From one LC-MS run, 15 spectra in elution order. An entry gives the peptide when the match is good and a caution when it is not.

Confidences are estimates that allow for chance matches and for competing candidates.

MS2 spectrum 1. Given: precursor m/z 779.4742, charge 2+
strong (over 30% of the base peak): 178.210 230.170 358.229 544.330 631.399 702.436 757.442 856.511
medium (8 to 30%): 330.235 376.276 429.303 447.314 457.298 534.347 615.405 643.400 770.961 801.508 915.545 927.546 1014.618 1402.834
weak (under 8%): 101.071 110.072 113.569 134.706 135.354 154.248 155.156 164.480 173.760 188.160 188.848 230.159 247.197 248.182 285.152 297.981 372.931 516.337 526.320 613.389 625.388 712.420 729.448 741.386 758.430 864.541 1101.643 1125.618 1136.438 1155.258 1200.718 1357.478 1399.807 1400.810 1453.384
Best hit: [TMT6plex]-QVSVNVAPSAK[TMT6plex]
Confidence: near certain
Theoretical neutral mass: 1556.9292 Da
Residues the ladder does not order: none
Fragment ions:
101.071 → Imm-Q
230.170 → whole tag
330.235 → a1+
358.229 → b1+
376.276 → y1+
429.303 → a2+
447.314 → y2+
457.298 → b2+
516.337 → a3+
526.320 → b3-H2O+
534.347 → y3+
544.330 → b3+
613.389 → y4-H2O+
615.405 → a4+
625.388 → b4-H2O+
631.399 → y4+
643.400 → b4+
702.436 → y5+
729.448 → a5+
757.442 → b5+
770.961 → p-NH3++
801.508 → y6+
856.511 → b6+
915.545 → y7+
927.546 → b7+
1014.618 → y8+
1101.643 → y9+
1200.718 → y10+

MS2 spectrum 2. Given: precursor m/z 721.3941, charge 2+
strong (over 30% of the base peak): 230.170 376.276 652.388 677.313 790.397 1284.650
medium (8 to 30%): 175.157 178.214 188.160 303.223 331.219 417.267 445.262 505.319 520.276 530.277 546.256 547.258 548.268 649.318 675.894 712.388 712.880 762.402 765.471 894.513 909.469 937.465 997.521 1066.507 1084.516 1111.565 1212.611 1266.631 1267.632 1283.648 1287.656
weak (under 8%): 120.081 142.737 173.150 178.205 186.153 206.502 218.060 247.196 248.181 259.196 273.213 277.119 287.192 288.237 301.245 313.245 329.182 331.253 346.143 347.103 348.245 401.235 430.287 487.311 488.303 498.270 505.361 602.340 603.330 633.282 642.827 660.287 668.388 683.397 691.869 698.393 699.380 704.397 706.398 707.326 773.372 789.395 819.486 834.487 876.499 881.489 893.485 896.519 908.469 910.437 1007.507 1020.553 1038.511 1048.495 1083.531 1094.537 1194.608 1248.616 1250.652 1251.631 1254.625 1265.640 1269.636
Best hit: [TMT6plex]-TNCELFEK[TMT6plex]
Confidence: near certain
Theoretical neutral mass: 1440.7688 Da
Residues the ladder does not order: none
Fragment ions:
120.081 → Imm-F
218.060 → int NC
230.170 → whole tag
277.119 → int FE
303.223 → a1+
331.219 → b1+
346.143 → int CEL
347.103 → int NCE
376.276 → y1+
417.267 → a2+
445.262 → b2+
487.311 → y2-H2O+
505.319 → y2+
520.276 → a3+
548.268 → b3+
649.318 → a4+
652.388 → y3+
660.287 → b4-NH3+
677.313 → b4+
712.388 → p-H2O++
712.880 → p-NH3++
762.402 → a5+
765.471 → y4+
773.372 → b5-NH3+
790.397 → b5+
876.499 → y5-H2O+
894.513 → y5+
909.469 → a6+
937.465 → b6+
997.521 → y6+
1038.511 → a7+
1048.495 → b7-H2O+
1066.507 → b7+
1094.537 → y7-NH3+
1111.565 → y7+

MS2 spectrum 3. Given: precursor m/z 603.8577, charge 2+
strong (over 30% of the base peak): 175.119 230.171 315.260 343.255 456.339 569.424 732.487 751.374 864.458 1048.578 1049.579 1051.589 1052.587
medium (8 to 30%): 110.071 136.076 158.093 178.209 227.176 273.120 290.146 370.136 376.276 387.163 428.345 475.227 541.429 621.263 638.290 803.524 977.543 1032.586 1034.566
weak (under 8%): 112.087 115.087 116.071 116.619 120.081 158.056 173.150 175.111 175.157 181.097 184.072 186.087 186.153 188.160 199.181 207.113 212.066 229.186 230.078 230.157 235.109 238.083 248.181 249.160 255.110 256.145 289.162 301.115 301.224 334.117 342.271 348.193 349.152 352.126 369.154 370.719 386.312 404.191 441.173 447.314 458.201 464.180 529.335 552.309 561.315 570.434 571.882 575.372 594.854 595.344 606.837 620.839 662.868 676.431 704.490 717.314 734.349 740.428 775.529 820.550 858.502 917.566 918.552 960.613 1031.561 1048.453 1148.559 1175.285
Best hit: [TMT6plex]-LLIYANN[Deamidated]R
Confidence: near certain
Theoretical neutral mass: 1205.6971 Da
Residues the ladder does not order: none
Fragment ions:
112.087 → Imm-R-NH3
136.076 → Imm-Y
158.093 → y1-NH3+
175.119 → y1+
186.087 → int AN
199.181 → int LI-CO
207.113 → int YA-CO
227.176 → int LI
230.078 → int NN[Deamidated]
230.171 → whole tag
235.109 → int YA
273.120 → y2-NH3+
290.146 → y2+
301.115 → int ANN[Deamidated]
315.260 → a1+
343.255 → b1+
348.193 → int IYA
349.152 → int YAN
387.163 → y3-NH3+
404.191 → y3+
428.345 → a2+
456.339 → b2+
458.201 → y4-NH3+
464.180 → int YANN[Deamidated]
475.227 → y4+
541.429 → a3+
569.424 → b3+
594.854 → p-H2O++
595.344 → p-NH3++
621.263 → y5-NH3+
638.290 → y5+
704.490 → a4+
732.487 → b4+
734.349 → y6-NH3+
751.374 → y6+
775.529 → a5+
803.524 → b5+
864.458 → y7+
917.566 → b6+
1032.586 → b7+

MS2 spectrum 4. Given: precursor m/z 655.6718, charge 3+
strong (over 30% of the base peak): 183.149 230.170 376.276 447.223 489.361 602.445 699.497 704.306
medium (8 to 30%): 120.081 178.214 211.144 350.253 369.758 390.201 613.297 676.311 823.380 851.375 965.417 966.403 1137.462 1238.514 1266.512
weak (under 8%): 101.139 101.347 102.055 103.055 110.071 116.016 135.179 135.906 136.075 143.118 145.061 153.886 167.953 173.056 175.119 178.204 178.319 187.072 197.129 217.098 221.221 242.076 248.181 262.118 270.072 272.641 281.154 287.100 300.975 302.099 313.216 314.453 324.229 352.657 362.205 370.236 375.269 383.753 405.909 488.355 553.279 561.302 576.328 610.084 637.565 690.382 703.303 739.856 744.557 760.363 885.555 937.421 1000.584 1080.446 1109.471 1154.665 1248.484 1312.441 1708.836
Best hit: [TMT6plex]-C[Carbamidomethyl]GPC[Carbamidomethyl]FNN[Deamidated]GEPILK[TMT6plex]
Confidence: near certain
Theoretical neutral mass: 1963.9902 Da
Residues the ladder does not order: P3-C4
Fragment ions:
102.055 → Imm-E
120.081 → Imm-F
145.061 → int N[Deamidated]G-CO
173.056 → int N[Deamidated]G
183.149 → int PI-CO
187.072 → int GE
211.144 → int PI
230.170 → whole tag
262.118 → int FN
287.100 → int NN[Deamidated]G
302.099 → int N[Deamidated]GE
324.229 → int PIL
350.253 → y4++
362.205 → a1+
376.276 → y1+
390.201 → b1+
447.223 → b2+
489.361 → y2+
602.445 → y3+
676.311 → a4+
699.497 → y4+
704.306 → b4+
823.380 → a5+
851.375 → b5+
885.555 → y6+
937.421 → a6+
965.417 → b6+
1000.584 → y7+
1080.446 → b7+
1109.471 → a8+
1137.462 → b8+
1238.514 → a9+
1266.512 → b9+

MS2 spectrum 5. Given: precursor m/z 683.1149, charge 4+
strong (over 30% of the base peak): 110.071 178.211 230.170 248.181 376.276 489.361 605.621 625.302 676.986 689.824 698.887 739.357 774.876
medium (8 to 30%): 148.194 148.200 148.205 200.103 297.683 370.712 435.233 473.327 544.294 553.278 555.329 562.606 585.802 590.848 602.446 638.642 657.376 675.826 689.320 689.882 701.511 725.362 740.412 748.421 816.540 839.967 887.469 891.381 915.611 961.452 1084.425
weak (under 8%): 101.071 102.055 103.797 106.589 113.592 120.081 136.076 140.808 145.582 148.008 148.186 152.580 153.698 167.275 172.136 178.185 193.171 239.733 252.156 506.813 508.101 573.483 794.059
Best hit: [TMT6plex]-GQELTEM[Oxidation]AQVSEAFTETVRK[TMT6plex] selected as M+1
Confidence: very likely
Theoretical neutral mass: 2727.4155 Da
Residues the ladder does not order: G1-E3, T5-E6, M7-Q9, S11-E12, F14-R19
Fragment ions:
101.071 → Imm-Q
102.055 → Imm-E
120.081 → Imm-F
230.170 → whole tag
376.276 → y1+
544.294 → b3+
555.329 → y7++
590.848 → y8++
657.376 → b4+
689.882 → y10-H2O++
698.887 → y10++
740.412 → b5-H2O+
748.421 → y11++
887.469 → b6+

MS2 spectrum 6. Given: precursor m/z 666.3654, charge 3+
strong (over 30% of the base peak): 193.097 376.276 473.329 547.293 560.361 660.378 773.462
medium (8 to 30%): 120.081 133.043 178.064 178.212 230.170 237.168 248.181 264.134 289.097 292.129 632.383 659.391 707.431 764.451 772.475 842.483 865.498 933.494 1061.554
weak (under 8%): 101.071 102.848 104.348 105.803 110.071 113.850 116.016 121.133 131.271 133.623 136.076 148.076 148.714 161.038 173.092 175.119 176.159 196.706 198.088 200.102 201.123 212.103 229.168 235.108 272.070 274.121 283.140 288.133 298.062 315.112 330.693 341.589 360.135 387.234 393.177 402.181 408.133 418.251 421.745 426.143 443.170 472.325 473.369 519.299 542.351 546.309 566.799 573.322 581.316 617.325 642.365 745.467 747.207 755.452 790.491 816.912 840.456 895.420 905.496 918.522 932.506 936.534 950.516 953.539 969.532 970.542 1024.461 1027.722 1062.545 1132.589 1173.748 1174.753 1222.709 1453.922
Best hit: [TMT6plex]-TSQ[Deamidated]LLC[Carbamidomethyl]QATGFSPK[TMT6plex]
Confidence: near certain
Theoretical neutral mass: 1996.0705 Da
Residues the ladder does not order: T1-S2
Fragment ions:
101.071 → Imm-Q
120.081 → Imm-F
133.043 → Imm-C(cam)
173.092 → int AT
200.102 → int QA
230.170 → whole tag
235.108 → int FS
237.168 → y2++
274.121 → int LC[Carbamidomethyl]
289.097 → int C[Carbamidomethyl]Q
292.129 → int GFS
360.135 → int C[Carbamidomethyl]QA
376.276 → y1+
393.177 → int TGFS
402.181 → int LC[Carbamidomethyl]Q
418.251 → b2+
473.329 → y2+
519.299 → a3+
542.351 → y3-H2O+
547.293 → b3+
560.361 → y3+
632.383 → a4+
642.365 → b4-H2O+
660.378 → b4+
707.431 → y4+
745.467 → a5+
755.452 → b5-H2O+
764.451 → y5+
773.462 → b5+
865.498 → y6+
905.496 → a6+
918.522 → y7-H2O+
933.494 → b6+
936.534 → y7+
1061.554 → b7+
1132.589 → b8+

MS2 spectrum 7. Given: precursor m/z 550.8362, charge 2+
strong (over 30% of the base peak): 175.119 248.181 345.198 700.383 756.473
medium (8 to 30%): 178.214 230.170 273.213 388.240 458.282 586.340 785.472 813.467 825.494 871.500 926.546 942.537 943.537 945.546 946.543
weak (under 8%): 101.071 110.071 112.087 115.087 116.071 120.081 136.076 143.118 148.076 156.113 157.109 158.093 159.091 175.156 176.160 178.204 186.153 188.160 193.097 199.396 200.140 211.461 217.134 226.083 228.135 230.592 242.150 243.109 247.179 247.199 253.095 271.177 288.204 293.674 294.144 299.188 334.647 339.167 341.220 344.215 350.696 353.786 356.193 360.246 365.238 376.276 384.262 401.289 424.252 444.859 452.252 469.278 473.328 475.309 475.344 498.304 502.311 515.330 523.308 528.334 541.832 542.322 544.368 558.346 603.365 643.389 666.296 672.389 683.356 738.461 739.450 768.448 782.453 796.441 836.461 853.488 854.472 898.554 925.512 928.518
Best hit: [TMT6plex]-N[Deamidated]LQNLLR
Confidence: toss-up
Not ruled out: [TMT6plex]-N[Deamidated]IQNLLR - toss-up
Fragment ions (first sequence):
101.071 → Imm-Q
112.087 → Imm-R-NH3
157.109 → y1-H2O+
158.093 → y1-NH3+
175.119 → y1+
200.140 → int NL-CO
228.135 → int NL
230.170 → whole tag
242.150 → int LQ
243.109 → int QN
271.177 → y2-NH3+
288.204 → y2+
341.220 → int NLL
345.198 → b1+
356.193 → int LQN
384.262 → y3-NH3+
401.289 → y3+
458.282 → b2+
469.278 → int LQNL
498.304 → y4-NH3+
515.330 → y4+
541.832 → p-H2O++
542.322 → p-NH3++
558.346 → a3+
586.340 → b3+
643.389 → y5+
672.389 → a4+
683.356 → b4-NH3+
700.383 → b4+
739.450 → y6-NH3+
756.473 → y6+
785.472 → a5+
796.441 → b5-NH3+
813.467 → b5+
898.554 → a6+
926.546 → b6+

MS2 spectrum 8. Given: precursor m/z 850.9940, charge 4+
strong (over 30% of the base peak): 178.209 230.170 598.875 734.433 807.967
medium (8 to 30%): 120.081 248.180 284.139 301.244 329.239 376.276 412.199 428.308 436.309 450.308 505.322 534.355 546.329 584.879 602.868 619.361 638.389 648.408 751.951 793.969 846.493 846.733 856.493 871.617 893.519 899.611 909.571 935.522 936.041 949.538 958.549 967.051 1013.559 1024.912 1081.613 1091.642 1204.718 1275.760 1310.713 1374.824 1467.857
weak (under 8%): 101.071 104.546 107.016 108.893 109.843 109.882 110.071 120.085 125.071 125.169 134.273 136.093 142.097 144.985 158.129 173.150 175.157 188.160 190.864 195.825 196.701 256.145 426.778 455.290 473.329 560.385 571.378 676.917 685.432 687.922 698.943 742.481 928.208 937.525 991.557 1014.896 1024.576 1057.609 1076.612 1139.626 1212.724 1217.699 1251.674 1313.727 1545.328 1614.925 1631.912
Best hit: [TMT6plex]-VVGGK[TMT6plex]PAEVGDFPWQVAIK[TMT6plex]DNEK[TMT6plex] selected as M+1
Confidence: near certain
Theoretical neutral mass: 3398.9374 Da
Residues the ladder does not order: G3-K5, P6-A7, K19-D20
Fragment ions:
101.071 → Imm-Q
120.081 → Imm-F
230.170 → whole tag
256.145 → int PW-CO
284.139 → int PW
301.244 → a1+
329.239 → b1+
376.276 → y1+
412.199 → int PWQ
428.308 → b2+
450.308 → b5++
505.322 → y2+
534.355 → b7++
546.329 → y5++
571.378 → int VGGK[TMT6plex]
598.875 → b8++
602.868 → y6++
619.361 → y3+
638.389 → y7++
648.408 → b9++
676.917 → b10++
687.922 → y8++
734.433 → b11++
751.951 → y9++
807.967 → b12++
846.493 → p-NH3++++
856.493 → b13++
871.617 → a5+
893.519 → y11++
899.611 → b5+
949.538 → b14++
967.051 → y12++
991.557 → y21+++
1013.559 → b15++
1091.642 → y5+
1275.760 → y7+
1374.824 → y8+
1467.857 → b11+
1614.925 → b12+

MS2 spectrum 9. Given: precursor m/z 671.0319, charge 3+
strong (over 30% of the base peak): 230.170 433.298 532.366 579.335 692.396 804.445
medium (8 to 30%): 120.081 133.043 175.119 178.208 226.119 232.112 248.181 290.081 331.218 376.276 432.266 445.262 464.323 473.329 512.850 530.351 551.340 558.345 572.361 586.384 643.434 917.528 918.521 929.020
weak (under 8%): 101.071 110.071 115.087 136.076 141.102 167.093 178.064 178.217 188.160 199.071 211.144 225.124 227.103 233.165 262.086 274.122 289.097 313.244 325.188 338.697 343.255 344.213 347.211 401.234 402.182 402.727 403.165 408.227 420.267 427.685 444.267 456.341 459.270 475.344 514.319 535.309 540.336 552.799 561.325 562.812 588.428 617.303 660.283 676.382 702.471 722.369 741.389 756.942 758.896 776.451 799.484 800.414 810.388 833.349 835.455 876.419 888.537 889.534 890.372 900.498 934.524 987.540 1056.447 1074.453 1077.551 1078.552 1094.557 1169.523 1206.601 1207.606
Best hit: [TMT6plex]-TTFPQLC[Carbamidomethyl]Q[Deamidated]LC[Carbamidomethyl]VGK[TMT6plex]
Confidence: near certain
Theoretical neutral mass: 2010.0684 Da
Residues the ladder does not order: none
Fragment ions:
101.071 → Imm-Q
120.081 → Imm-F
133.043 → Imm-C(cam)
226.119 → int PQ
230.170 → whole tag
262.086 → int C[Carbamidomethyl]Q[Deamidated]-CO
274.122 → int LC[Carbamidomethyl]
290.081 → int C[Carbamidomethyl]Q[Deamidated]
331.218 → b1+
376.276 → y1+
402.182 → int QLC[Carbamidomethyl]
403.165 → int LC[Carbamidomethyl]Q[Deamidated]
432.266 → b2+
433.298 → y2+
532.366 → y3+
551.340 → a3+
561.325 → b3-H2O+
579.335 → b3+
676.382 → b4+
692.396 → y4+
776.451 → a5+
804.445 → b5+
889.534 → a6+
900.498 → b6-NH3+
917.528 → b6+
934.524 → y6+
1077.551 → b7+
1094.557 → y7+
1206.601 → b8+
1207.606 → b8+ isotope

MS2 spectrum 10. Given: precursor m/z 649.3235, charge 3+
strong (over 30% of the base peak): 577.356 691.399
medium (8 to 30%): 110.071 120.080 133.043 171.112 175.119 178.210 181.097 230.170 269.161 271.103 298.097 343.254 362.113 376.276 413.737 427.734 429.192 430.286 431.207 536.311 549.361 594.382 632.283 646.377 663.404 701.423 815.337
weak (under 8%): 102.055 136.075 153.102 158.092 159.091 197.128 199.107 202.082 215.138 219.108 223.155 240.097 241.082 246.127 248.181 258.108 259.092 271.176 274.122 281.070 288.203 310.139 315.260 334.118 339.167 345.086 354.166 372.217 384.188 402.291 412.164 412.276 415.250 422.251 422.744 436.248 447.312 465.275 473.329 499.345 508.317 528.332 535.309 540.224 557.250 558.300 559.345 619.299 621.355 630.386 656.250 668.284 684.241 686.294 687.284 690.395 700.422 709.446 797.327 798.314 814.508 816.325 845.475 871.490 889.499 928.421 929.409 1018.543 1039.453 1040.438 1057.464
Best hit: [TMT6plex]-LSFNPTQ[Deamidated]LEEQC[Carbamidomethyl]HI
Confidence: near certain
Theoretical neutral mass: 1944.9454 Da
Residues the ladder does not order: P5-T6, H13-I14
Fragment ions:
102.055 → Imm-E
110.071 → Imm-H
120.080 → Imm-F
133.043 → Imm-C(cam)
171.112 → int PT-CO
181.097 → int PT-H2O
199.107 → int PT
230.170 → whole tag
240.097 → int EQ-H2O
241.082 → int EE-H2O
258.108 → int EQ
259.092 → int EE
269.161 → y2+
298.097 → int C[Carbamidomethyl]H
315.260 → a1+
343.254 → b1+
402.291 → a2+
412.276 → b2-H2O+
429.192 → y3+
430.286 → b2+
540.224 → y4-NH3+
549.361 → a3+
557.250 → y4+
559.345 → b3-H2O+
577.356 → b3+
663.404 → a4+
668.284 → y5-H2O+
686.294 → y5+
691.399 → b4+
797.327 → y6-H2O+
798.314 → y6-NH3+
815.337 → y6+
871.490 → b6-H2O+
889.499 → b6+
928.421 → y7+
1018.543 → b7+
1039.453 → y8-H2O+
1040.438 → y8-NH3+
1057.464 → y8+

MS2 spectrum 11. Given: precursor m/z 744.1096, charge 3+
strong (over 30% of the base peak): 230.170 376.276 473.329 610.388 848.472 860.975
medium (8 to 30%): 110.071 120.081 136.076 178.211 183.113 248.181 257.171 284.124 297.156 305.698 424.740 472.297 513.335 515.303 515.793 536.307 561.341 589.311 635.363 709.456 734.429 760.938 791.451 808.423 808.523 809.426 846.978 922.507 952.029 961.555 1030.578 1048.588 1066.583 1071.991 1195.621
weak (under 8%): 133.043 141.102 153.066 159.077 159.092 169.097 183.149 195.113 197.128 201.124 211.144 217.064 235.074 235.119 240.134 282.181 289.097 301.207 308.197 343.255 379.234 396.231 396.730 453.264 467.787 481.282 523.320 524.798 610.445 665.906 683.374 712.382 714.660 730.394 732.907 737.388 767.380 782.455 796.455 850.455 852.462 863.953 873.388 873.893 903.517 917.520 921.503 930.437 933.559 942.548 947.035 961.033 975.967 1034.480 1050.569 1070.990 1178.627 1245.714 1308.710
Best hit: [TMT6plex]-LEYVGGISM[Oxidation]LIVVPHK[TMT6plex] selected as M+1
Confidence: near certain
Theoretical neutral mass: 2228.3008 Da
Residues the ladder does not order: none
Fragment ions:
110.071 → Imm-H
136.076 → Imm-Y
183.113 → int IS-H2O
197.128 → int VP
201.124 → int IS
217.064 → int SM[Oxidation]-H2O
230.170 → whole tag
235.074 → int SM[Oxidation]
235.119 → int PH
257.171 → y2++
305.698 → y3++
343.255 → b1+
376.276 → y1+
472.297 → b2+
513.335 → y2+
610.388 → y3+
635.363 → b3+
709.456 → y4+
734.429 → b4+
791.451 → b5+
808.523 → y5+
848.472 → b6+
933.559 → a7+
961.555 → b7+
1030.578 → b8-H2O+
1048.588 → b8+
1195.621 → b9+
1308.710 → b10+

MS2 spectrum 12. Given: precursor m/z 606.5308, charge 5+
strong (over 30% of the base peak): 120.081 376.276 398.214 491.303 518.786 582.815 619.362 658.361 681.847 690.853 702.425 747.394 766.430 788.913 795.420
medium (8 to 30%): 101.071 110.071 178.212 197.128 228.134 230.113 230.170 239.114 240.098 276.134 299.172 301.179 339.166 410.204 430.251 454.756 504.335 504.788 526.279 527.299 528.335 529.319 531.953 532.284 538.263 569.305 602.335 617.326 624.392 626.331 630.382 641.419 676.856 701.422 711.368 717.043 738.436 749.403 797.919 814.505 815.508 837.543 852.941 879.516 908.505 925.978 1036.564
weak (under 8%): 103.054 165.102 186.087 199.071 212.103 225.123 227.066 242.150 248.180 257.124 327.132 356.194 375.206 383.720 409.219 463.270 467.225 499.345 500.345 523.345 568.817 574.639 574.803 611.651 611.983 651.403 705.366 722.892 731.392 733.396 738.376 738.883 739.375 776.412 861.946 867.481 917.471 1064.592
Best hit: [TMT6plex]-EAVEHLQQSELTQQLNALFQDK[TMT6plex] selected as M+1
Confidence: near certain
Theoretical neutral mass: 3026.6079 Da
Residues the ladder does not order: E1-A2, N16-A17
Fragment ions:
101.071 → Imm-Q
110.071 → Imm-H
120.081 → Imm-F
186.087 → int NA
212.103 → int TQ-H2O
228.134 → int LN
230.113 → int TQ
230.170 → whole tag
242.150 → int LQ
257.124 → int QQ
276.134 → int FQ
299.172 → int LNA
301.179 → y3-H2O++
356.194 → int QLN
375.206 → y4-NH3++
376.276 → y1+
383.720 → y4++
398.214 → b5++
430.251 → b2+
454.756 → b6++
491.303 → y2+
518.786 → b7++
529.319 → b3+
582.815 → b8++
602.335 → y3-NH3+
617.326 → b9-H2O++
619.362 → y3+
626.331 → b9++
658.361 → b4+
681.847 → b10-H2O++
690.853 → b10++
738.883 → b11-NH3++
747.394 → b11++
749.403 → y4-NH3+
766.430 → y4+
788.913 → b12-H2O++
795.420 → b5+
797.919 → b12++
852.941 → b13-H2O++
861.946 → b13++
879.516 → y5+
908.505 → b6+
917.471 → b14-NH3++
925.978 → b14++
1036.564 → b7+
1064.592 → y7+

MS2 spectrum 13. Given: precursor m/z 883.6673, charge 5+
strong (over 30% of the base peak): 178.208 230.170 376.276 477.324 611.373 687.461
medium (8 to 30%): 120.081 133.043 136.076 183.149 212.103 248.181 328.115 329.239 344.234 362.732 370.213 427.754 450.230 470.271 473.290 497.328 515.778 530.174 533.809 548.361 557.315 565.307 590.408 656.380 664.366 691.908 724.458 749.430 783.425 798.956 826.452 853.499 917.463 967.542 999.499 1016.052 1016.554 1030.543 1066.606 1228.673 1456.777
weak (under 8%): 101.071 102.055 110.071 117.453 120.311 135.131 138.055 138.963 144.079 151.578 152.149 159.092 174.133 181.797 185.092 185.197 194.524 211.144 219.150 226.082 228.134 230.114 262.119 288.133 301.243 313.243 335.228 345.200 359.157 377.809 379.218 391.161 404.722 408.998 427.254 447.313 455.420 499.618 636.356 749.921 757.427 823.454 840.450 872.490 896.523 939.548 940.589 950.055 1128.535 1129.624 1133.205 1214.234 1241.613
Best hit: [TMT6plex]-VPANLENVNFEVQTEEDDLETDFYK[TMT6plex]DLVPLTK[TMT6plex] selected as M+2
Confidence: likely
Not ruled out: [TMT6plex]-VPANLENVNFEVQ[Deamidated]TEEDDLETDFYK[TMT6plex]DLVPLTK[TMT6plex] selected as M+1 - long shot
Fragment ions (first sequence):
101.071 → Imm-Q
102.055 → Imm-E
120.081 → Imm-F
136.076 → Imm-Y
230.170 → whole tag
301.243 → a1+
329.239 → b1+
335.228 → y4-H2O++
344.234 → y4++
359.157 → int QTE
376.276 → y1+
391.161 → int NFE
477.324 → y2+
497.328 → b3+
590.408 → y3+
611.373 → b4+
636.356 → int YK[TMT6plex]D
687.461 → y4+
724.458 → b5+
783.425 → int DFYK[TMT6plex]
853.499 → b6+
939.548 → a7+
967.542 → b7+
1066.606 → b8+
1456.777 → b11+

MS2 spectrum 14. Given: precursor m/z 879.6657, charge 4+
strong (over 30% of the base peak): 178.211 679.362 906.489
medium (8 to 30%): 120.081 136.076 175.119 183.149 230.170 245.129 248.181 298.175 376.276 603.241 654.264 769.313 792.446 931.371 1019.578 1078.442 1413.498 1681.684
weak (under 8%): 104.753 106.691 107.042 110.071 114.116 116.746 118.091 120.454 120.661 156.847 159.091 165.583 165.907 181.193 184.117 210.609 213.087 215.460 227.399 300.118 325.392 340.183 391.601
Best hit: [TMT6plex]-TAGYGINILGMDPLSTPFDNEFYNGFC[Carbamidomethyl]DR selected as M+2
Confidence: very likely
Theoretical neutral mass: 3512.6220 Da
Residues the ladder does not order: T1-G5, L9-E21, Y23-N24, G25-D28
Fragment ions:
120.081 → Imm-F
136.076 → Imm-Y
175.119 → y1+
230.170 → whole tag
298.175 → int PLS
603.241 → int PFDNE
654.264 → y5+
679.362 → b5+
792.446 → b6+
906.489 → b7+
931.371 → y7+
1019.578 → b8+
1078.442 → y8+

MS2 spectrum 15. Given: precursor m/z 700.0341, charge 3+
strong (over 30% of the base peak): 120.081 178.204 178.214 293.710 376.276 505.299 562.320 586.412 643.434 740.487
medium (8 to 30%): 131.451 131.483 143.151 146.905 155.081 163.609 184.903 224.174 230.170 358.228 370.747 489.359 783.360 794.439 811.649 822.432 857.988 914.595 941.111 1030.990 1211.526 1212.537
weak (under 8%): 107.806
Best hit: [TMT6plex]-QFGPYC[Carbamidomethyl]GN[Deamidated]GFPGPLK[TMT6plex]
Confidence: very likely
Theoretical neutral mass: 2097.0759 Da
Residues the ladder does not order: P4-Y5, C6-G9
Fragment ions:
120.081 → Imm-F
155.081 → int GP
230.170 → whole tag
293.710 → y3++
358.228 → b1+
370.747 → y5++
376.276 → y1+
489.359 → y2+
505.299 → b2+
562.320 → b3+
586.412 → y3+
643.434 → y4+
740.487 → y5+
794.439 → a5+
822.432 → b5+
1211.526 → b9+
1212.537 → b9+ isotope

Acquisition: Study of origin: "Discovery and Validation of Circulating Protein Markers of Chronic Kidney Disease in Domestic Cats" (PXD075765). The sample was taken from Felis catus. The study sought serum protein biomarkers for early detection of chronic kidney disease in domestic cats. Serum from cats with chronic kidney disease and healthy control cats was profiled by shotgun proteomics in two independent cohorts. Automated serum protein digestion on a liquid handler; nano RP-LC (C18, 50 cm, 180 min) on Orbitrap Fusion Lumos, positive DDA with HCD; cohort 2 used Vanquish Neo and FAIMS Pro (CV -45/-60/-75 V). Digested with trypsin. The spectra were recorded on Orbitrap Fusion Lumos.